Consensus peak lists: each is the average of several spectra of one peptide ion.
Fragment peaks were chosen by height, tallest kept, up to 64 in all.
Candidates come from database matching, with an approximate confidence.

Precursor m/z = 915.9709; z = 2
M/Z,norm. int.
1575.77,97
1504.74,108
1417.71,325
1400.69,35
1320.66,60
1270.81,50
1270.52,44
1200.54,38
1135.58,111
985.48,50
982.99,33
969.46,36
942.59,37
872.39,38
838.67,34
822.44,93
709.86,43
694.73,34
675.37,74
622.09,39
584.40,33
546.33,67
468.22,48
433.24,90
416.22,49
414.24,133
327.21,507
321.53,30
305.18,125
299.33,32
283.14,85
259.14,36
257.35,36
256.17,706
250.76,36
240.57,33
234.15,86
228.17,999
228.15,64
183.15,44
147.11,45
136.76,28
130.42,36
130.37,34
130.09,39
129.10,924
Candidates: {"[+57.0215]-VVASPGQGQQFEIQASK": 0.99}
Molecular formula: C79H127N23O27 | Monoisotopic mass: 1829.9272 Da | Matched intensity: 84% | Protein match: Asparagine--tRNA ligase (asnS, P0A8M0) | Organism: Escherichia coli | Order taken from the database: V1-V2, G6-Q7, G8-Q10
Ions assigned: a1 = 129.10; y1-NH3 = 130.09; y1 = 147.11; a2 = 228.17; y2 = 234.15; b2 = 256.17; internal PGQ = 283.14; y3 = 305.18; b3 = 327.21; b4 = 414.24; y4-NH3 = 416.22; y4 = 433.24; internal PGQGQ = 468.22; y5 = 546.33; y6 = 675.37; y7 = 822.44; y10 = 1135.58; y12 = 1320.66; y13-NH3 = 1400.69; y13 = 1417.71; y14 = 1504.74; y15 = 1575.77

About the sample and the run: The biological material was derived from Escherichia coli. Spectra were acquired by HCD fragmentation.